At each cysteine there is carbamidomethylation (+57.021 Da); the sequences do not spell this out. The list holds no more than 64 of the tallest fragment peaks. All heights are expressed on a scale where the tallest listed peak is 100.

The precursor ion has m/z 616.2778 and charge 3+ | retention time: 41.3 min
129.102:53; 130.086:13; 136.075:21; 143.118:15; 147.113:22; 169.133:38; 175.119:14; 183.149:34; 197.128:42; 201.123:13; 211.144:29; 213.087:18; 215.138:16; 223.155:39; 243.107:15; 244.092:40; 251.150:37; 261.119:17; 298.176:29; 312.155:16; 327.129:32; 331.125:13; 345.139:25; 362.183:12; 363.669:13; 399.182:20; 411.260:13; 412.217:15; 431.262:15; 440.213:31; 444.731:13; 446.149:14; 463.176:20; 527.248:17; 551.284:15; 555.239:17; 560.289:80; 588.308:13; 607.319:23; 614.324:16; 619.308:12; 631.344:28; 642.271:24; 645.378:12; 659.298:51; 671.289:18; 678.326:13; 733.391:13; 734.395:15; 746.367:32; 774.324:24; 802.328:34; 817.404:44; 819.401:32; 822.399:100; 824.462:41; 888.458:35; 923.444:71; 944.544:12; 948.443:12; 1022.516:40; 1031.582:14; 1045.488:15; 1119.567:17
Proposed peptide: NGSFHQMPMADAEGNIK
Confidence: confident
Modifications: none | Precursor mass error: -1.2 ppm | Bonds covered: 8 of 16 | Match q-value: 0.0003 | From protein: Cystathionine beta-synthase (100115316, A0A7M7GAW2) | Neutral mass: 1845.812 Da | Stretches of unproven order: N1-Q6, A12-E13, G14-I16
Fragment assignments:
* 129.102 = y1-H2O
* 817.404 = y8
* 802.328 = b7
* 746.367 = y7
* 631.344 = y6
* 147.113 = y1
* 671.289 = b6
* 431.262 = y4
* 1045.488 = y10
* 130.086 = y1-NH3
* 948.443 = y9
Further peaks fit a co-eluting peptide: HLEINPDHPIM[Oxidation]ENLR (3+), giving y1 175.119, b2 251.150, b5 607.319, y5 678.326, b7 819.401, y7 888.458

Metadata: Material from Nasonia vitripennis was analysed. Enzymatic digestion was performed using trypsin. The experiment used Q Exactive HF as its mass spectrometer.